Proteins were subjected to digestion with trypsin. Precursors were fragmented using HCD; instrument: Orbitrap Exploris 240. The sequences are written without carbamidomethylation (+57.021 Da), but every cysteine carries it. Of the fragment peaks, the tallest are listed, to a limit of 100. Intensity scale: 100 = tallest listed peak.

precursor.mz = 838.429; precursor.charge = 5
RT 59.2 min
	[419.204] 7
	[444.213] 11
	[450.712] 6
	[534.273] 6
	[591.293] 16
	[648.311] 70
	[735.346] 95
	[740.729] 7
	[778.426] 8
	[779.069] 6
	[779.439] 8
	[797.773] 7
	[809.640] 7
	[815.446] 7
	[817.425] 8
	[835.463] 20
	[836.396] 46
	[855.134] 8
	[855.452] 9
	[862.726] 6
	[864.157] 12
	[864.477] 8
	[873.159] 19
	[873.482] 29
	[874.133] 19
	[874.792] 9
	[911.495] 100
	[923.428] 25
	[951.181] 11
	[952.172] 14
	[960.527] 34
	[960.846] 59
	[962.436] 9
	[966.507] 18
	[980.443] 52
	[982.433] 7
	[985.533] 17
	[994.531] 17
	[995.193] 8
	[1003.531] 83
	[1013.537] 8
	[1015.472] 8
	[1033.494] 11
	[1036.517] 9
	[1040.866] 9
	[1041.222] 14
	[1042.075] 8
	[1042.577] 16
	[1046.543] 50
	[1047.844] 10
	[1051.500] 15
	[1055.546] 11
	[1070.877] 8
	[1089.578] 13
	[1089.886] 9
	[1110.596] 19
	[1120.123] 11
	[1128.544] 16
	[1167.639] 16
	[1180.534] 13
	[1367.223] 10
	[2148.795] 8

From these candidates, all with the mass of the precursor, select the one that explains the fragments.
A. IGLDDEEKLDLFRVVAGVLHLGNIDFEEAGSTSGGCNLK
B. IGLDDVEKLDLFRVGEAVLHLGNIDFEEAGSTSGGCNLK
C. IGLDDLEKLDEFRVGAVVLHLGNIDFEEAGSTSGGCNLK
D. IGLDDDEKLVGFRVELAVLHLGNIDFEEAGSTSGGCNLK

A, which is IGLDDEEKLDLFRVVAGVLHLGNIDFEEAGSTSGGCNLK.

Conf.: near certain
Fragment annotation:
mz,ion
534.273,y4
591.293,y5
648.311,y6
735.346,y7
836.396,y8
923.428,y9
980.443,y10
1051.500,y11
1180.534,y12
450.712,b8^2
1128.544,b10
985.533,b18^2
1042.075,b19^2
1110.596,b20^2
740.729,b20^3
778.426,b21^3
835.463,b23^3
873.159,b24^3
911.495,b25^3
960.527,b26^3
1003.531,b27^3
1046.543,b28^3
962.436,y10-H2O
1042.577,b19^2 isotope